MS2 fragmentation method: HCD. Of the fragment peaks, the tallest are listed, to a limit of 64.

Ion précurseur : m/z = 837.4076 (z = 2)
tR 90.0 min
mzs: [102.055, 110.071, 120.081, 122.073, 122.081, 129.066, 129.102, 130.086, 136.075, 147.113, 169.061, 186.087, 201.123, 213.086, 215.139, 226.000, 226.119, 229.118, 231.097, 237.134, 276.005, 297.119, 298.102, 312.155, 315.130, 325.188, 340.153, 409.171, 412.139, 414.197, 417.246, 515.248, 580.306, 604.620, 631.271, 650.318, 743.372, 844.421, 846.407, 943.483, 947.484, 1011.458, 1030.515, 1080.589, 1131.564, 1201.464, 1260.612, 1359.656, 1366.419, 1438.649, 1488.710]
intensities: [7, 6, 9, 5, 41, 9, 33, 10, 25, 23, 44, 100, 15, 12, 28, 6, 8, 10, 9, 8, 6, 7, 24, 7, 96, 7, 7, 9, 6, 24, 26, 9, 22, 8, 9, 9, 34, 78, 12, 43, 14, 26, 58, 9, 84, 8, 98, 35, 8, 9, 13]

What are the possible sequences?
GQEVETSVTYYRLE
Conf.: 0.99

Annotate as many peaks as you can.
b2	186.087
y10	1260.612
b3	315.130
y9	1131.564
y6	844.421
y8	1030.515
b2-NH3	169.061
y7	943.483
y11	1359.656
y5	743.372
y3	417.246
imm(Y)	136.075
b3-NH3	298.102
b4	414.197
y4	580.306
internal VT	201.123
y12	1488.710
internal ET-H2O	213.086
internal EV	229.118
internal ET	231.097
imm(E)	102.055
b3-H2O	297.119

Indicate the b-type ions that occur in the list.
b2, b3 and b4.

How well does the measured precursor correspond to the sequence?
With a calculated m/z of 837.4045, the error comes to +3.7 ppm.

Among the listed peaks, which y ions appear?
y3, y4, y5, y6, y7, y8, y9, y10, y11 and y12.

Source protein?
Cytochrome b5 type B (CYB5B, O43169), residues 17 to 30.